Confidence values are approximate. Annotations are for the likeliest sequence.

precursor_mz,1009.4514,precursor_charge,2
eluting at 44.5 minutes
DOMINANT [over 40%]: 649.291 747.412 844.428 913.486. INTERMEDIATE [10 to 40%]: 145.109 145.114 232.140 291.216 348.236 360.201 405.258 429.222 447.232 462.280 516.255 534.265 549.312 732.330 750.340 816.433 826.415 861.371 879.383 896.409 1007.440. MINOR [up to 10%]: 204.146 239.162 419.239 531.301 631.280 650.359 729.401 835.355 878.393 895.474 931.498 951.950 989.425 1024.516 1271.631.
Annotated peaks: 291.216 y1 | 348.236 y2 | 405.258 y3 | 462.280 y4 | 549.312 y5 | 650.359 y6 | 747.412 y7 | 232.140 b1 | 360.201 b2 | 447.232 b3 | 534.265 b4 | 649.291 b5 | 750.340 b6 | 879.383 b7 | 1007.440 b8 | 531.301 y5-H2O | 729.401 y7-H2O | 816.433 y8-H3PO4 | 896.409 y8-H2O | 913.486 y9-H3PO4 | 1271.631 y12-H3PO4 | 429.222 b3-H2O | 516.255 b4-H2O | 631.280 b5-H2O | 732.330 b6-H2O | 861.371 b7-H2O | 989.425 b8-H2O | 204.146 a1 | 419.239 a3 | 145.109 whole tag
Candidates, best first:
* [+144.1021]-SQSSDTEQPS[+79.9663]PTSGGGK[+144.1021]: 0.99
Mods: an iTRAQ 4-plex tag on the N-terminus, phosphorylation on S10 and an iTRAQ 4-plex tag on K17
Precursor mass error: +0.1 ppm
Matched intensity: 76%
Organism: Mus musculus
Observed mass: 2016.888 Da

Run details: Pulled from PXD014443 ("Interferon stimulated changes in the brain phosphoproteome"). The biological source of the sample is Mus musculus. The sample: material: primary astrocytes; extract: singly phosphorylated peptides; fraction: 2. Protease for the digest: trypsin. Spectrometer: Q Exactive.